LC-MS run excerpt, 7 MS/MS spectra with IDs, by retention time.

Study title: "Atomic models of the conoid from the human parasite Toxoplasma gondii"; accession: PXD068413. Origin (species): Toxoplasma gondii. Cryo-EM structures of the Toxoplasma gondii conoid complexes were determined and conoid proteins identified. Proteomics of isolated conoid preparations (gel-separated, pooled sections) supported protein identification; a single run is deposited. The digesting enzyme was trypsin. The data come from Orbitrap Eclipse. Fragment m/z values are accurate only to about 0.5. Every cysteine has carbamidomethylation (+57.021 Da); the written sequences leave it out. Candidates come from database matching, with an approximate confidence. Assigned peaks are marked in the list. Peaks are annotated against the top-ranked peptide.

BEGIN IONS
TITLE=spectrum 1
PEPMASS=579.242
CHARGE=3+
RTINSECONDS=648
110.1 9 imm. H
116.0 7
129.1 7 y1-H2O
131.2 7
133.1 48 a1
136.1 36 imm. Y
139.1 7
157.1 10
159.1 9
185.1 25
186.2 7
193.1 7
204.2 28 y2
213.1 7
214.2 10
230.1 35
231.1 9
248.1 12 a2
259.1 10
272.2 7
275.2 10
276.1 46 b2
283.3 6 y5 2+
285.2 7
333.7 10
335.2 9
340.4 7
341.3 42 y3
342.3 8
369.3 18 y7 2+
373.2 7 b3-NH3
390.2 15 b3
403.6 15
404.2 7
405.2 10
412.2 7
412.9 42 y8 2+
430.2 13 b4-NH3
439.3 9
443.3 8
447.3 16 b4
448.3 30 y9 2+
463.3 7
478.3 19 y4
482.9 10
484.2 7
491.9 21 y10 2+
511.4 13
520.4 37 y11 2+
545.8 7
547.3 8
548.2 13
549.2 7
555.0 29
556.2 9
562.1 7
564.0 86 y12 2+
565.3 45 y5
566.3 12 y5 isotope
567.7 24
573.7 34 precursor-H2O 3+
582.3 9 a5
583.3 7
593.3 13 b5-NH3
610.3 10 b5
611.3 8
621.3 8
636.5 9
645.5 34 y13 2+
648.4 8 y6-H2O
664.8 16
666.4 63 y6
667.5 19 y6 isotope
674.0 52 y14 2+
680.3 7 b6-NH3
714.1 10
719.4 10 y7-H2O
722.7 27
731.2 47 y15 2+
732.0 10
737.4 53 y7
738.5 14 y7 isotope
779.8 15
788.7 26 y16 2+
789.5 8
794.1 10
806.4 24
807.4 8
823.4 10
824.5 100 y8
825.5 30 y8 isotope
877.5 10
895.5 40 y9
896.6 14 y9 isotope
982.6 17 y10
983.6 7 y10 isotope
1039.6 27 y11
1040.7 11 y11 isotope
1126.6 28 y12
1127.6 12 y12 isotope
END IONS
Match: CDNGYSGSASATSHHGK - firm
Explained intensity: 69%
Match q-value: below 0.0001

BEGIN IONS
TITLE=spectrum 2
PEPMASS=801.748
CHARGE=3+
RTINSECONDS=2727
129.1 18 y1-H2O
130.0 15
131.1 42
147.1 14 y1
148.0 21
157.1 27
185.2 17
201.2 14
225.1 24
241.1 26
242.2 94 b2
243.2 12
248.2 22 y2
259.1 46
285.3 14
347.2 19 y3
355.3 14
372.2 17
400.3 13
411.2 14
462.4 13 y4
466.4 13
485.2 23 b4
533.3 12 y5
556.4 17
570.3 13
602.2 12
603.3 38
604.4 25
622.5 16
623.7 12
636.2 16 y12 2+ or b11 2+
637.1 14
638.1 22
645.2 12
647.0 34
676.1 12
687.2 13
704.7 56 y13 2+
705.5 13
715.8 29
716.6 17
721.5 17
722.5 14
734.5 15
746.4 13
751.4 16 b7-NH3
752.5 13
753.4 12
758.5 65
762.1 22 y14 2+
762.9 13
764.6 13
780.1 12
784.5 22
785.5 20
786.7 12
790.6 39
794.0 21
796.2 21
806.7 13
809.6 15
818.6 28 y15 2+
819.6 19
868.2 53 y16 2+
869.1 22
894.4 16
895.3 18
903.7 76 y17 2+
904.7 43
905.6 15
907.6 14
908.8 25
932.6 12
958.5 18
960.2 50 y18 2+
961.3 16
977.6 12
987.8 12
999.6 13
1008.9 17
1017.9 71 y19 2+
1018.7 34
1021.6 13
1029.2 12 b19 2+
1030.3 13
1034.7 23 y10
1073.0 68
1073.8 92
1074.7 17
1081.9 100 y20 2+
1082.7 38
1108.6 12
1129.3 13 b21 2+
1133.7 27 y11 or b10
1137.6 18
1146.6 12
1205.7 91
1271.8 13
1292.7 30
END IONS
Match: LQQDLAVIDHHVNSTQAADVTK - firm
Explained intensity: 31%
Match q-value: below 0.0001
Protein: Uncharacterized protein (TGME49_252630, A0A125YXK6)

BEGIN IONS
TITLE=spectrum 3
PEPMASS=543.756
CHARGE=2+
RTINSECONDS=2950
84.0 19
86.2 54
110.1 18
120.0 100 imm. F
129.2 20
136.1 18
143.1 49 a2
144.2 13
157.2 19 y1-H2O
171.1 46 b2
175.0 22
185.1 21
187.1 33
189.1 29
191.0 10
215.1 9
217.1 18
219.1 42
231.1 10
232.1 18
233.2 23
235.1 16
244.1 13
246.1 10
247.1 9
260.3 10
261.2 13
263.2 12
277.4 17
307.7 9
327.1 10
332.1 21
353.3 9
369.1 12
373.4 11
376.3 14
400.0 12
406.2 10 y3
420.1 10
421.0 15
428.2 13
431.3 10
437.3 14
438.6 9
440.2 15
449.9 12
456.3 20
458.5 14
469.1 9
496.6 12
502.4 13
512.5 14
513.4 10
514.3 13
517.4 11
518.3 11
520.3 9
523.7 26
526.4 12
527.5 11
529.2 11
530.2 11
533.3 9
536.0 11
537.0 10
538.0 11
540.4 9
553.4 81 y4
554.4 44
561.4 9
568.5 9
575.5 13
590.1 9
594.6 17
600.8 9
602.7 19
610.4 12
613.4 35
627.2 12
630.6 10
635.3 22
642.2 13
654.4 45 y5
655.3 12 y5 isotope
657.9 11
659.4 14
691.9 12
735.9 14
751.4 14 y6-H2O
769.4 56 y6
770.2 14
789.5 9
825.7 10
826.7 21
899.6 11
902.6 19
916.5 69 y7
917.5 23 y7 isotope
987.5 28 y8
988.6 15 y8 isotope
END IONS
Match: VAFDTFACR - firm
Explained intensity: 30%
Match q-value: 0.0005
Protein: Uncharacterized protein (TGME49_272155, S8GJ81)

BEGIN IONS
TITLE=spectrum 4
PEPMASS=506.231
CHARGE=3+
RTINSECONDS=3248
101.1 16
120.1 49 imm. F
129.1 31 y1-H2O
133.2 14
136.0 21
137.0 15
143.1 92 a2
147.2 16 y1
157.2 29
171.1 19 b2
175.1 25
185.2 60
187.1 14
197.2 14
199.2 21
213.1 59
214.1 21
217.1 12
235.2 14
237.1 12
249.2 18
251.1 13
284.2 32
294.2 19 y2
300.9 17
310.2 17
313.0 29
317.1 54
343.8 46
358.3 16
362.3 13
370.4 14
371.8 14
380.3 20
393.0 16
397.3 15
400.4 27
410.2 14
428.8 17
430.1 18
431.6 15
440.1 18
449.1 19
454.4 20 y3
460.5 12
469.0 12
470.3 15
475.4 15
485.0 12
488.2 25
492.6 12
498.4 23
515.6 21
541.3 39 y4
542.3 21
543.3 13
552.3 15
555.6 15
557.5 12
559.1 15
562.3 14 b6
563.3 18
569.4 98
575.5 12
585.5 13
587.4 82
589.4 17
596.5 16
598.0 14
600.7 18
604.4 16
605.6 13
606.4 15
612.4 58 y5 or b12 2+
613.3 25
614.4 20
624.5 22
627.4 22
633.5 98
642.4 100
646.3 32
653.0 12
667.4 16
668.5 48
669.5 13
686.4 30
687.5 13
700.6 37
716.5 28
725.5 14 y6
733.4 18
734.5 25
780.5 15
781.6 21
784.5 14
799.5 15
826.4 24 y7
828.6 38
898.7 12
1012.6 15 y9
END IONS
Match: GISSCGETLASCFK - good
Explained intensity: 17%
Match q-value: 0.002
Protein: Signal peptidase complex subunit 1 (TGME49_321400, S8FBK0)

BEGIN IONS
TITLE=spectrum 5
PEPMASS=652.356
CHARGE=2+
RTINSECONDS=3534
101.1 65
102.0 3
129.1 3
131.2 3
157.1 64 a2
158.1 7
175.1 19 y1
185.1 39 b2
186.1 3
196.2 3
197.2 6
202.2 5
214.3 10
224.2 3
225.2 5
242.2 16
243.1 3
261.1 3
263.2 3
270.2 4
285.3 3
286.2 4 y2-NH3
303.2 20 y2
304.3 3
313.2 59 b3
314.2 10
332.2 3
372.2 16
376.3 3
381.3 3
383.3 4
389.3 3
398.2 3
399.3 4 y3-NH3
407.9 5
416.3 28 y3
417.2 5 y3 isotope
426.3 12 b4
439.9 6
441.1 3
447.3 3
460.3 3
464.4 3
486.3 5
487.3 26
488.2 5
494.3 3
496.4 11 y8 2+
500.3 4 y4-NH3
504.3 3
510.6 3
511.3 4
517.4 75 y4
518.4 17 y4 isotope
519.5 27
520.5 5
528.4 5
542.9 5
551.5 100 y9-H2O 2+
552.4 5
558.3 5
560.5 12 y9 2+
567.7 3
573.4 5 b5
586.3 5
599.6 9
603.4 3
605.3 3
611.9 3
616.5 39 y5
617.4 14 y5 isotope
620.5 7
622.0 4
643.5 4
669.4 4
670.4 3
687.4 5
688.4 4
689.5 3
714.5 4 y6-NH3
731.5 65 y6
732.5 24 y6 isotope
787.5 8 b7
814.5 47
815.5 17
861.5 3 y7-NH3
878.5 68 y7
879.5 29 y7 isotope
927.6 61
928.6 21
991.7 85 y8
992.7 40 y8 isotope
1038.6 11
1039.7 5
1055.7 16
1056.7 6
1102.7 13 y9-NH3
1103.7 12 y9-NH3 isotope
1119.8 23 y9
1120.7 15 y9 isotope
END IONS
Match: ALQLM(ox)DVTLQR - firm
Explained intensity: 62%
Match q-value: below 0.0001
Protein: Uncharacterized protein (TGME49_210810, A0A125YQ78)

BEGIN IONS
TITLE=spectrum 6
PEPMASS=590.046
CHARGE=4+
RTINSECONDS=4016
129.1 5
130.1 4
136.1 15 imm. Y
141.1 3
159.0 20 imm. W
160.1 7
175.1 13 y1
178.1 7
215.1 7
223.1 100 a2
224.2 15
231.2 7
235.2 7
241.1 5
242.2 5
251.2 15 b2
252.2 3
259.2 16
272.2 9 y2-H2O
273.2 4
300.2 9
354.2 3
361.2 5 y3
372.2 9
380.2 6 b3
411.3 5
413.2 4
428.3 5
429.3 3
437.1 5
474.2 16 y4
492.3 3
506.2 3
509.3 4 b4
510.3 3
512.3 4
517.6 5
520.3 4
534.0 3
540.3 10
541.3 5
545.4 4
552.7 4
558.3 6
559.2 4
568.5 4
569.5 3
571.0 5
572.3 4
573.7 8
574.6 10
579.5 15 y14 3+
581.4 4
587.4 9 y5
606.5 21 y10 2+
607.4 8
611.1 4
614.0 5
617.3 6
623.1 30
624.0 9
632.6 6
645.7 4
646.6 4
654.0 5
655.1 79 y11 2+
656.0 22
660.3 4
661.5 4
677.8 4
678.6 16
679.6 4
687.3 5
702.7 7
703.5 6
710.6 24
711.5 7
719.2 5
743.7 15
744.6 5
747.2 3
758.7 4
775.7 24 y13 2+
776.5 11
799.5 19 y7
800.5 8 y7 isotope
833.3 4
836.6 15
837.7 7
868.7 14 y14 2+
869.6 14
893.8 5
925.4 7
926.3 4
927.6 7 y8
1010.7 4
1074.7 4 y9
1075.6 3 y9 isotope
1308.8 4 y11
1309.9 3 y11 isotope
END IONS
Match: SYEELWLQPHM(ox)KPDIIADR - firm
Explained intensity: 44%
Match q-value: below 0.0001
Protein: Uncharacterized protein (TGME49_234250, S8ETW5)

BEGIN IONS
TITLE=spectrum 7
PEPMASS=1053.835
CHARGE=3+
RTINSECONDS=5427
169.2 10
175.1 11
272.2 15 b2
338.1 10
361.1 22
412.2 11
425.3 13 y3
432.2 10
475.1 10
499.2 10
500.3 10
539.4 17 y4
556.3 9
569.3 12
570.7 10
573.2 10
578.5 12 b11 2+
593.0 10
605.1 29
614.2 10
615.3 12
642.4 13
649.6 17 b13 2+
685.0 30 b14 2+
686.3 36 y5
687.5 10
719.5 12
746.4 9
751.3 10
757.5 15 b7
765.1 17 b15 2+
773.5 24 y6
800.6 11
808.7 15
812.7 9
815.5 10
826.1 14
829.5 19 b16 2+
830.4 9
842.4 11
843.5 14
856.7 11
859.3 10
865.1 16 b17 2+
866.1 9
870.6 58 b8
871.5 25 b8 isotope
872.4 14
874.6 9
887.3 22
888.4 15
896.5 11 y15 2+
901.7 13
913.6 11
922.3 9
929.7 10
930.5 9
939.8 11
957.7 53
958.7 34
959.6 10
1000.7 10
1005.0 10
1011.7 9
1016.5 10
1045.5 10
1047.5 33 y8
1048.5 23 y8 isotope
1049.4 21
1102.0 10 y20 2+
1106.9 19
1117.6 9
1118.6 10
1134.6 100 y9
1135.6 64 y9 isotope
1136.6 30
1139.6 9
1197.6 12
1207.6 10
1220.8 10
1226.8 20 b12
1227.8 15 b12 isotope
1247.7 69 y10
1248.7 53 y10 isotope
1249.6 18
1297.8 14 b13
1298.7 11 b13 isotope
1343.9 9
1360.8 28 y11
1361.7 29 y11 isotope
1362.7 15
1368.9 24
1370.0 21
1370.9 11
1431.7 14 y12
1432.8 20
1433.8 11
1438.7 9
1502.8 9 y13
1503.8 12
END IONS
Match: DRLTEAALSPTAAACEAALLSCNSFNSYR - firm
Explained intensity: 47%
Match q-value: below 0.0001
Protein: Uncharacterized protein (TGME49_202220, S8F387)